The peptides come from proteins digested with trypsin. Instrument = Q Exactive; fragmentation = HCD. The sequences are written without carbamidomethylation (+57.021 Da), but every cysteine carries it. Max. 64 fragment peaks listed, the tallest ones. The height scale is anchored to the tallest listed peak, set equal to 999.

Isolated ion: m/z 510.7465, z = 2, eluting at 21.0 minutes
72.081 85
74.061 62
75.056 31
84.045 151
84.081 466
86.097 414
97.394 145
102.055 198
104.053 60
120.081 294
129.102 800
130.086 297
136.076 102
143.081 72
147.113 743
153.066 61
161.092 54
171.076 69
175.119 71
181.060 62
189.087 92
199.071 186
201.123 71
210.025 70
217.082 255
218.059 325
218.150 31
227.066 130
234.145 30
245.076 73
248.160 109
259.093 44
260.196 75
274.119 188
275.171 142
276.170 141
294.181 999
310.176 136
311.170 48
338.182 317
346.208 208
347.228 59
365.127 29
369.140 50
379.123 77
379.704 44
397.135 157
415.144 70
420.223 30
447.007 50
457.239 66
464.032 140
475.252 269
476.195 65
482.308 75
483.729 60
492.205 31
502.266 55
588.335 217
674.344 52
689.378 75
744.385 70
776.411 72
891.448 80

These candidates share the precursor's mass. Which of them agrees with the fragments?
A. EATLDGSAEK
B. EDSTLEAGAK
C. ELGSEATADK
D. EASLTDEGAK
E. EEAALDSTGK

Final answer: B, EDSTLEAGAK.

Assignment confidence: secure, 99%
Fragment annotation:
ion	m/z
imm T	74.061
imm E-H2O	84.045
imm K-NH3	84.081
imm L/I	86.097
a1	102.055
y1-H2O	129.102
y1-NH3	130.086
y1	147.113
y2-NH3	201.123
a2	217.082
y2	218.150
b2-H2O	227.066
b2	245.076
y3	275.171
y4	346.208
y8-H2O++	379.704
b4-H2O	415.144
y5-H2O	457.239
y5	475.252
y6	588.335
y7	689.378
y8	776.411
y9	891.448